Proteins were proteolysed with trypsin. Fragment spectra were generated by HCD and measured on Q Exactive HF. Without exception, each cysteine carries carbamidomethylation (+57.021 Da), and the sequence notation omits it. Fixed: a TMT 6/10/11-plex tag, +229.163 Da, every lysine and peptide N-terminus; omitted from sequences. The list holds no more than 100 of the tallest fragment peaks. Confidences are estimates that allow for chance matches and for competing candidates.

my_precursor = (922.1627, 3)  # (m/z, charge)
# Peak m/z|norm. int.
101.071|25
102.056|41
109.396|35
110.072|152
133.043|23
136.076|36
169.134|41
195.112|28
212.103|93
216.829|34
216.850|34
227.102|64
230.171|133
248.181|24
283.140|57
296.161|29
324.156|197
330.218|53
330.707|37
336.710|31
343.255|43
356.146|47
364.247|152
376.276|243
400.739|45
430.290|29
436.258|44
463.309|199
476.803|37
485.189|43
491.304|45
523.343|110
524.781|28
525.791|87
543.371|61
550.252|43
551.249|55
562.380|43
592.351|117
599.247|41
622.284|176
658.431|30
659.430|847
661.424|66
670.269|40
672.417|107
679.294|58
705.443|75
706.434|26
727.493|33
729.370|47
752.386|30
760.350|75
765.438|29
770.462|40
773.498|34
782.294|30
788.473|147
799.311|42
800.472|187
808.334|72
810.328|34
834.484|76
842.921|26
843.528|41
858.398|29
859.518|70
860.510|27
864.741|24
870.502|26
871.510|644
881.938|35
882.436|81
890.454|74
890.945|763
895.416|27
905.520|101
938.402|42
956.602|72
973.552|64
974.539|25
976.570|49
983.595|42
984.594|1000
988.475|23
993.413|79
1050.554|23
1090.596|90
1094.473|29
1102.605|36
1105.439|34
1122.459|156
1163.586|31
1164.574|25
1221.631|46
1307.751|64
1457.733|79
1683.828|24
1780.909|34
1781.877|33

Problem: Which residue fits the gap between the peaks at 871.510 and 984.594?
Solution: Gap: 113.084 | Match: leucine or isoleucine (L/I) | Residue mass: 113.084

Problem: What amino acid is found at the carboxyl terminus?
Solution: Lysine, K.

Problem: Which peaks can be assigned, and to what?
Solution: y1 +K = 376.276 | y2 +S = 463.309 | y3 +V = 562.380 | y4 +P = 659.430 | y4^2 = 330.218 | y5 +E = 788.473 | y6 +A = 859.518 | y7 +N = 973.552 | y8 +E = 1102.605 | y11 +PEE = 1457.733 | y11^2 = 729.370 | y13 +PE = 1683.828 | y14^2 +P = 890.945 | b1 +L = 343.255 | b2 +S = 430.290 | b3 +L = 543.371 | b4 +E = 672.417 | b5 +Q = 800.472 | b6 +A = 871.510 | b7 +L = 984.594 | b10 +PPE = 1307.751 | y5-18 = 770.462 | y14-18^2 = 881.938 | y14-17^2 = 882.436 | a7 = 956.602 | PP internal = 195.112 | PE internal = 227.102 | PPE internal = 324.156 | EPE internal = 356.146 | EPEE internal = 485.189 | PPEPE internal = 550.252 | PEEENA internal = 670.269 | PPEPEE internal = 679.294 | immonium Q = 101.071 | immonium E = 102.056 | whole tag = 230.171

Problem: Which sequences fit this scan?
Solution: LSLEQALPPEPEEENAEPVSK (prob. 0.99)

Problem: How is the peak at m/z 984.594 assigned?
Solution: The peak at m/z 984.594 belongs to b7, i.e. the first 7 residues (LSLEQAL), charge 1+.